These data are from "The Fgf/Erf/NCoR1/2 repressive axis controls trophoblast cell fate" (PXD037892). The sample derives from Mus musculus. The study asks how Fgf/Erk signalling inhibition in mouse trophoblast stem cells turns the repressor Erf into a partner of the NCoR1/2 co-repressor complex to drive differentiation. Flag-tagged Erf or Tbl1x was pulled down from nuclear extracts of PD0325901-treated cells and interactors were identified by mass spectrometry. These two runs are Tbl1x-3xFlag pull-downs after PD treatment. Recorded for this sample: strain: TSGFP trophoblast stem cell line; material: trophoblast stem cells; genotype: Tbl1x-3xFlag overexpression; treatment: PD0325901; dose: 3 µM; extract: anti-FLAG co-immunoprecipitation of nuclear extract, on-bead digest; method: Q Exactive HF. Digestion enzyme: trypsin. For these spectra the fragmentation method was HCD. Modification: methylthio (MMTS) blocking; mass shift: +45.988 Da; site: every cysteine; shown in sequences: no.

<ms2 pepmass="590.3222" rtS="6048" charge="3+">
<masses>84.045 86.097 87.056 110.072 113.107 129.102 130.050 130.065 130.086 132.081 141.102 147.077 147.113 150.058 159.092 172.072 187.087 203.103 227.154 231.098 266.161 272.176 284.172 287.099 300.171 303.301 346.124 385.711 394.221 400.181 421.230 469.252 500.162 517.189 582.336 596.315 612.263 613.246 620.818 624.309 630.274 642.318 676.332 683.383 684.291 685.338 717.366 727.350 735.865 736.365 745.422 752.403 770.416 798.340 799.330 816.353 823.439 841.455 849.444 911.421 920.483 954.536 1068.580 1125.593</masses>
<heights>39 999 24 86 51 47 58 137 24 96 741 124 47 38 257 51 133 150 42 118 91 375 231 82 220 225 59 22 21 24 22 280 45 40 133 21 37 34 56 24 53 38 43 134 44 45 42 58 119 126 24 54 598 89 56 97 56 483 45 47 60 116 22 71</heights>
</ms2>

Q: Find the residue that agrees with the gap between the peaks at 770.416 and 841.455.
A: Between the peaks lies a gap of 71.039, matching alanine (A), for which the residue mass is 71.037.

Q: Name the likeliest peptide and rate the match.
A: IWTKDGNLASTLGQHK, 90%

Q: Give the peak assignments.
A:
immonium Q-NH3	84.045
immonium L/I	86.097
immonium N	87.056
immonium H	110.072
y1-H2O	129.102
y1-NH3	130.086
y1	147.113
immonium W	159.092
GN internal	172.072
y2-H2O	266.161
a2	272.176
y2	284.172
DGN internal	287.099
b2	300.171
y7²⁺	385.711
y3-H2O	394.221
DGNL internal	400.181
y8²⁺	421.230
y4	469.252
y5	582.336
y12²⁺	620.818
y6	683.383
y7-H2O	752.403
y7	770.416
y8-H2O	823.439
y8	841.455
y9	954.536
y10	1068.580
y11	1125.593

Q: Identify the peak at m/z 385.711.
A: m/z: 385.711 | Ion: y7²⁺ | Description: the last 7 residues (STLGQHK), charge 2+

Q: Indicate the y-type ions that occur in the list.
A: y1, y2, y4, y5, y6, y7, y8, y9, y10, y11 and y12.